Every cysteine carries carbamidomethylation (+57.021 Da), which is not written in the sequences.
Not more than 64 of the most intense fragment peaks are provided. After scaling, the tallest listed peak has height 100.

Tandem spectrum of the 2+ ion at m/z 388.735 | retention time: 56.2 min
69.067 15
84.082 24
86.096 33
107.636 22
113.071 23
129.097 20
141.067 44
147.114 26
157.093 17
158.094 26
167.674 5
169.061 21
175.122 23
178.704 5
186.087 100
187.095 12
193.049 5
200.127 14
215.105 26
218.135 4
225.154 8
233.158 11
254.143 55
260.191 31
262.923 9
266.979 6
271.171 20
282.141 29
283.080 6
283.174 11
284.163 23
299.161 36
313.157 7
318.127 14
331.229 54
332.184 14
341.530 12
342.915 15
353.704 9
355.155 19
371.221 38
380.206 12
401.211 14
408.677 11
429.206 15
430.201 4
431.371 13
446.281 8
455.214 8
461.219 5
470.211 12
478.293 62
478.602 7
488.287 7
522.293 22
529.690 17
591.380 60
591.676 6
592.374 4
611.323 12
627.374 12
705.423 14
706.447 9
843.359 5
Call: ANIFALK
Assignment confidence: 85%
Formula: C37H61N9O9; Explained intensity: 40%; Cleavages seen: 6 of 6; Taxon: Haloferax mediterranei; Neutral mass: 775.455 Da; Residues whose order the peaks leave open: none
Peaks accounted for: 147.114 -> y1; 260.191 -> y2; 331.229 -> y3; 478.293 -> y4; 591.380 -> y5; 705.423 -> y6; 186.087 -> b2; 169.061 -> b2-NH3; 282.141 -> b3-NH3; 429.206 -> b4-NH3; 158.094 -> a2; 271.171 -> a3; 86.096 -> imm. L/I

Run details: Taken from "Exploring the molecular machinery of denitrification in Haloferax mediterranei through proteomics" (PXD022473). Source organism: Haloferax mediterranei ATCC 33500. Membrane pellet solubilised with Triton X-100, enriched by DEAE-Sepharose then Q-Sepharose; TCA precipitation, reduction, alkylation, trypsin in-solution digestion, C18 desalting; Agilent 1290 LC with AdvanceBio peptide mapping column, 6550 QTOF, positive ESI, Auto MS/MS top 20. Experimental condition: strain: R-4 (ATCC 33500); material: membrane fraction (detergent micelles); genotype: wild type; treatment: anaerobic with 50 mM nitrate (denitrifying); time: 6 days anaerobic incubation; medium: 20% salt water with 0.5% yeast extract; extract: Triton X-100 solubilised membrane proteins; method: reversed-phase peptide LC, positive ESI QTOF, Auto MS/MS. The sample was digested using trypsin. Dissociation method: CID.